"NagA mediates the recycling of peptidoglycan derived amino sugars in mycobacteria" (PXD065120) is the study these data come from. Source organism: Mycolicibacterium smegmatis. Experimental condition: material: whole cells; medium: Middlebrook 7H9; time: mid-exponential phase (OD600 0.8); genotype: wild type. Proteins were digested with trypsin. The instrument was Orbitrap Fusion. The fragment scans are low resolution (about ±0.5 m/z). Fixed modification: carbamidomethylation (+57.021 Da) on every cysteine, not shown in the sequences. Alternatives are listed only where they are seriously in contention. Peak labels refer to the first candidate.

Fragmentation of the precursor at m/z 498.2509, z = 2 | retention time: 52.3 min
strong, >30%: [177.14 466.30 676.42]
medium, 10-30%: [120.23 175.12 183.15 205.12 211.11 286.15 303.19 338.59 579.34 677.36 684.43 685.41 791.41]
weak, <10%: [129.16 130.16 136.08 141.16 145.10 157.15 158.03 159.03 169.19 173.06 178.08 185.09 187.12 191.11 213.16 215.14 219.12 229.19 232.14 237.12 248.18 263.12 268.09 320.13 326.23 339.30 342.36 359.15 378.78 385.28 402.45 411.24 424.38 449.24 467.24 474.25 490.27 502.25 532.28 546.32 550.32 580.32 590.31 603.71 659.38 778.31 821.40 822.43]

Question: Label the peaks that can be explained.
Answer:
175.12: y1
303.19: y3
466.30: y4
579.34: y5
676.42: y6
791.41: y7
205.12: b2
320.13: b3
821.40: b8
157.15: y1-H2O
229.19: y2-NH3
286.15: y3-NH3
449.24: y4-NH3
659.38: y6-NH3
187.12: b2-H2O
177.14: a2
502.25: a5
120.23: immonium F
136.08: immonium Y
467.24: y4 isotope
580.32: y5 isotope
677.36: y6 isotope

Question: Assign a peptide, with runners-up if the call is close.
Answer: GFDPLYGAR, 99%